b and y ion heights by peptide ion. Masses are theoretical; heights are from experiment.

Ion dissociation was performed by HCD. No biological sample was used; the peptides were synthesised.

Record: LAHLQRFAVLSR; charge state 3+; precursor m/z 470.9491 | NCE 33
#1 545.330 → 1000 y(9)++
#2 545.341 → 1000 y(5)
#3 613.859 → 504 y(10)++
#4 488.788 → 324 y(8)++
#5 649.378 → 318 y(11)++
#6 322.187 → 129 b(3)
#7 375.235 → 82 y(3)
#8 175.119 → 76 y(1)
#9 692.409 → 69 y(6)
#10 474.303 → 64 y(4)
#11 424.759 → 44 y(7)++
#12 185.128 → 32 b(2)
#13 262.151 → 30 y(2)
#14 469.272 → 22 b(8)++
#15 360.219 → 17 b(6)++
#16 435.271 → 7 b(4)
#17 273.174 → 5 y(5)++

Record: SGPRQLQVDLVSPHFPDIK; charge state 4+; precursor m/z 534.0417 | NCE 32
#1 260.197 → 1000 y(2)
#2 639.357 → 518 b(6)
#3 853.457 → 489 y(7)
#4 147.113 → 469 y(1)
#5 940.489 → 458 y(8)
#6 767.416 → 434 b(7)
#7 472.277 → 391 y(4)
#8 634.338 → 323 y(11)++
#9 526.273 → 308 b(5)
#10 384.212 → 209 b(7)++
#11 619.345 → 197 y(5)
#12 427.232 → 196 y(7)++
#13 520.282 → 177 y(9)++
#14 756.404 → 177 y(6)
#15 145.061 → 167 b(2)
#16 1039.557 → 165 y(9)
#17 576.824 → 146 y(10)++
#18 320.182 → 144 b(6)++
#19 470.748 → 139 y(8)++
#20 683.872 → 119 y(12)++
#21 491.259 → 106 b(9)++
#22 398.215 → 105 b(4)
#23 378.706 → 101 y(6)++
#24 981.511 → 90 b(9)
#25 1267.668 → 66 y(11)
#26 456.250 → 56 y(12)+++

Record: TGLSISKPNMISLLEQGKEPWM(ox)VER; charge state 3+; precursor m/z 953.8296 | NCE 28
#1 1087.043 → 1000 y(18)++
#2 833.397 → 693 y(6)
#3 1194.606 → 617 y(20)++
#4 962.440 → 435 y(7)
#5 1147.556 → 337 y(9)
#6 175.119 → 314 y(1)
#7 359.193 → 306 b(4)
#8 1142.624 → 291 b(11)
#9 272.160 → 268 b(3)
#10 1151.090 → 232 y(19)++
#11 1404.658 → 202 y(11)
#12 885.477 → 202 b(17)++
#13 759.375 → 174 y(12)++
#14 1029.540 → 174 b(10)
#15 1275.615 → 173 y(10)
#16 1014.046 → 160 b(19)++
#17 859.433 → 157 y(14)++
#18 1090.535 → 157 y(8)
#19 159.076 → 144 b(2)
#20 1229.656 → 140 b(12)
#21 687.404 → 140 b(7)
#22 559.309 → 128 b(6)
#23 574.282 → 123 y(9)++
#24 1584.867 → 112 b(15)

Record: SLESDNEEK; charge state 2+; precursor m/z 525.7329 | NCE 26
#1 850.342 → 1000 y(7)
#2 721.300 → 434 y(6)
#3 201.123 → 423 b(2)
#4 634.268 → 59 y(5)
#5 330.166 → 50 b(3)
#6 519.241 → 46 y(4)
#7 147.113 → 40 y(1)
#8 482.217 → 39 y(8)++
#9 276.155 → 35 y(2)
#10 405.198 → 14 y(3)
#11 963.427 → 7 y(8)
#12 425.675 → 6 y(7)++
#13 417.198 → 4 b(4)

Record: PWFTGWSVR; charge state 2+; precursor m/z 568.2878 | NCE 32
#1 852.436 → 1000 y(7)
#2 284.139 → 419 b(2)
#3 1038.516 → 389 y(8)
#4 705.368 → 367 y(6)
#5 604.320 → 160 y(5)
#6 175.119 → 54 y(1)
#7 431.208 → 48 b(3)
#8 361.219 → 41 y(3)
#9 547.299 → 37 y(4)
#10 519.761 → 10 y(8)++
#11 274.187 → 8 y(2)
#12 532.255 → 7 b(4)
#13 274.153 → 3 y(4)++

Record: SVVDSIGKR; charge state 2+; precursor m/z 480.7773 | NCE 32
#1 774.447 → 1000 y(7)
#2 675.378 → 857 y(6)
#3 187.108 → 754 b(2)
#4 560.352 → 517 y(5)
#5 387.727 → 487 y(7)++
#6 360.235 → 219 y(3)
#7 175.119 → 186 y(1)
#8 473.319 → 113 y(4)
#9 338.193 → 108 y(6)++
#10 280.679 → 96 y(5)++
#11 437.261 → 78 y(8)++
#12 286.176 → 66 b(3)
#13 401.203 → 24 b(4)
#14 303.214 → 22 y(2)
#15 488.235 → 16 b(5)
#16 786.436 → 8 b(8)
#17 873.515 → 6 y(8)

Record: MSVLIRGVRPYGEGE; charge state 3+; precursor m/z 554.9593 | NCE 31
#1 766.415 → 1000 y(14)++
#2 722.899 → 414 y(13)++
#3 673.365 → 194 y(12)++
#4 729.898 → 182 b(13)++
#5 758.409 → 156 b(14)++
#6 205.082 → 83 y(2)
#7 148.060 → 76 y(1)
#8 219.080 → 72 b(2)
#9 616.823 → 56 y(11)++
#10 665.377 → 34 b(12)++
#11 318.148 → 19 b(3)
#12 651.262 → 15 y(6)
#13 506.808 → 14 b(9)++
#14 636.866 → 10 b(11)++
#15 431.232 → 10 b(4)
#16 963.453 → 9 y(9)
#17 560.281 → 9 y(10)++
#18 807.363 → 5 y(7)
#19 391.146 → 3 y(4)
#20 334.124 → 2 y(3)

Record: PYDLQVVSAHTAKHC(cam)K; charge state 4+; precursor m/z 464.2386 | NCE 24
#1 520.259 → 1000 y(9)++
#2 569.793 → 991 y(10)++
#3 619.327 → 497 y(11)++
#4 617.293 → 425 b(5)
#5 716.361 → 221 b(6)
#6 376.150 → 185 b(3)
#7 489.234 → 184 b(4)
#8 147.113 → 159 y(1)
#9 476.743 → 112 y(8)++
#10 380.198 → 108 y(10)+++
#11 441.224 → 107 y(7)++
#12 347.175 → 68 y(9)+++
#13 444.202 → 56 y(3)
#14 307.143 → 44 y(2)
#15 744.382 → 36 y(6)
#16 413.221 → 33 y(11)+++

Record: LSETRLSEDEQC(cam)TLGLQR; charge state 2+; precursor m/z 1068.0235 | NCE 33
#1 903.444 → 1000 y(15)++
#2 1104.547 → 921 y(9)
#3 1031.500 → 880 b(9)
#4 975.504 → 266 y(8)
#5 175.119 → 186 y(1)
#6 1160.543 → 178 b(10)
#7 473.283 → 157 y(4)
#8 916.473 → 93 b(8)
#9 1549.680 → 90 b(13)
#10 1548.732 → 70 y(13)
#11 967.965 → 53 y(16)++
#12 303.178 → 41 y(2)

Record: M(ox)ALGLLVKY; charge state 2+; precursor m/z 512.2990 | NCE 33
#1 310.176 → 1000 y(2)
#2 219.080 → 626 b(2)
#3 692.434 → 468 y(6)
#4 332.164 → 456 b(3)
#5 805.518 → 348 y(7)
#6 409.245 → 267 y(3)
#7 502.269 → 203 b(5)
#8 182.081 → 193 y(1)
#9 522.329 → 190 y(4)
#10 615.353 → 165 b(6)
#11 389.185 → 135 b(4)
#12 876.555 → 130 y(8)
#13 635.413 → 65 y(5)
#14 714.422 → 36 b(7)

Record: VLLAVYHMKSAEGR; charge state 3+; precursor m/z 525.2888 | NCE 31
#1 681.353 → 1000 y(12)++
#2 624.811 → 510 y(11)++
#3 213.160 → 263 b(2)
#4 589.293 → 209 y(10)++
#5 539.759 → 197 y(9)++
#6 737.895 → 176 y(13)++
#7 458.227 → 129 y(8)++
#8 778.388 → 112 y(7)
#9 647.347 → 90 y(6)
#10 915.447 → 76 y(8)
#11 519.252 → 73 y(5)
#12 232.140 → 72 y(2)
#13 1078.510 → 40 y(9)
#14 326.244 → 32 b(3)
#15 397.281 → 16 b(4)
#16 432.220 → 15 y(4)
#17 175.119 → 15 y(1)
#18 361.183 → 9 y(3)
#19 389.697 → 6 y(7)++
#20 1177.578 → 6 y(10)
#21 1248.615 → 3 y(11)
#22 324.177 → 3 y(6)++
#23 700.374 → 2 b(13)++

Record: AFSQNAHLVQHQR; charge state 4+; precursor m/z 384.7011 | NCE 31
#1 667.363 → 1000 y(5)
#2 568.295 → 872 y(4)
#3 780.448 → 860 y(6)
#4 459.257 → 832 y(7)++
#5 440.236 → 796 y(3)
#6 551.797 → 663 y(9)++
#7 659.342 → 366 y(11)++
#8 303.178 → 341 y(2)
#9 175.119 → 313 y(1)
#10 494.775 → 298 y(8)++
#11 917.506 → 213 y(7)
#12 219.113 → 200 b(2)
#13 220.622 → 137 y(3)++
#14 439.897 → 122 y(11)+++
#15 390.727 → 119 y(6)++
#16 615.826 → 99 y(10)++
#17 334.185 → 86 y(5)++
#18 330.186 → 49 y(8)+++
#19 306.507 → 47 y(7)+++
#20 1102.586 → 25 y(9)
#21 988.544 → 25 y(8)
#22 284.651 → 25 y(4)++

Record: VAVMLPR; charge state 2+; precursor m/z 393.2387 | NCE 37
#1 516.296 → 1000 y(4)
#2 615.365 → 689 y(5)
#3 171.113 → 685 b(2)
#4 686.402 → 515 y(6)
#5 272.172 → 487 y(2)
#6 385.256 → 392 y(3)
#7 175.119 → 353 y(1)
#8 270.181 → 47 b(3)
#9 258.652 → 2 y(4)++

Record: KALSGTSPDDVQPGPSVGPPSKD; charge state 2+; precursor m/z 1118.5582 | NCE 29
#1 1037.526 → 1000 y(11)
#2 600.299 → 678 y(6)
#3 543.277 → 520 y(5)
#4 1199.590 → 427 b(12)
#5 645.357 → 270 b(7)
#6 972.463 → 214 b(10)
#7 1071.532 → 176 b(11)
#8 883.452 → 147 y(9)
#9 558.325 → 146 b(6)
#10 857.436 → 142 b(9)
#11 699.367 → 103 y(7)
#12 313.223 → 101 b(3)
#13 1264.653 → 100 y(13)
#14 446.225 → 93 y(4)
#15 940.473 → 85 y(10)
#16 400.255 → 84 b(4)
#17 1165.585 → 69 y(12)
#18 457.277 → 54 b(5)
#19 262.140 → 42 y(2)
#20 1018.992 → 36 y(21)++
#21 1052.039 → 34 b(22)++
#22 1054.511 → 33 y(22)++
#23 796.384 → 32 y(16)++
#24 1379.680 → 30 y(14)
#25 786.399 → 24 y(8)
#26 1353.664 → 23 b(14)
#27 962.450 → 18 y(20)++
#28 200.139 → 17 b(2)
#29 1296.643 → 13 b(13)
#30 742.409 → 11 b(8)
#31 839.900 → 9 y(17)++
#32 847.423 → 8 b(18)++
#33 349.172 → 7 y(3)
#34 895.950 → 6 b(19)++
#35 944.476 → 5 b(20)++
#36 677.336 → 5 b(14)++